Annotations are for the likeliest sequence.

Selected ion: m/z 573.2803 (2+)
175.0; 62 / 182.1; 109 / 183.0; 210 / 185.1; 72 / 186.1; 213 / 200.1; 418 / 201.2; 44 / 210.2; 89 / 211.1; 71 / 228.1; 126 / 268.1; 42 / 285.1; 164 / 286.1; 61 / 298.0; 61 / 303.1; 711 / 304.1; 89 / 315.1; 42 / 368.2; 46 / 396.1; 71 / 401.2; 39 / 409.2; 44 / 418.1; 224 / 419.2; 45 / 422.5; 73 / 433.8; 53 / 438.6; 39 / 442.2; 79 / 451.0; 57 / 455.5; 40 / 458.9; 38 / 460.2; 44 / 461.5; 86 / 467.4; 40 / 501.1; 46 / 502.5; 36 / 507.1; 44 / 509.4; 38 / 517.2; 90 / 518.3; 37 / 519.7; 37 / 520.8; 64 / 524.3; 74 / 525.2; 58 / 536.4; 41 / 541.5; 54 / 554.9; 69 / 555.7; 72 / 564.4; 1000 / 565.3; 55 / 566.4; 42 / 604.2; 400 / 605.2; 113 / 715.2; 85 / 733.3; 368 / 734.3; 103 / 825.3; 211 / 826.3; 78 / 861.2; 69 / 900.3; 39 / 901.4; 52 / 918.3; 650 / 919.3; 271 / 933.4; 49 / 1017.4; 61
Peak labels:
y1 175.0
y2 303.1
y3 418.1
y4 517.2
y5 604.2
y6 733.3
y8 918.3
y9 1017.4
b2 228.1
b3 285.1
y3-NH3 401.2
y6-H2O 715.2
y8-H2O 900.3
y8-NH3 901.4
b2-H2O 210.2
b3-NH3 268.1
b4-NH3 396.1
b8-H2O 825.3
a2 200.1
precursor-H2O²⁺ 564.4
y3+i 419.2
y4+i 518.3
y5+i 605.2
y6+i 734.3
y8+i 919.3
Sequence: QVGQESVDQR
Certainty: confident
Modifications: none
Molecular formula: C45H76N16O19
Calculated monoisotopic mass: 1144.5473 Da
Matched intensity: 68%
Bonds covered: 9 of 9
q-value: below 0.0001
Protein match: Uncharacterized protein (HMPREF0389_01402, D6GTG4)

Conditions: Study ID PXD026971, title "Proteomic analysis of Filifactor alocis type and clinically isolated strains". The sample under study is from Filifactor alocis. Sample conditions: material: cells; medium: fastidious anaerobe agar; time: 3 days; extract: tryptic digest (PreOmics iST). Digestion enzyme: trypsin. The mass spectrometer used was Orbitrap Fusion, with HCD as the fragmentation method. Fragment masses are of low resolution, good to about 0.5 m/z.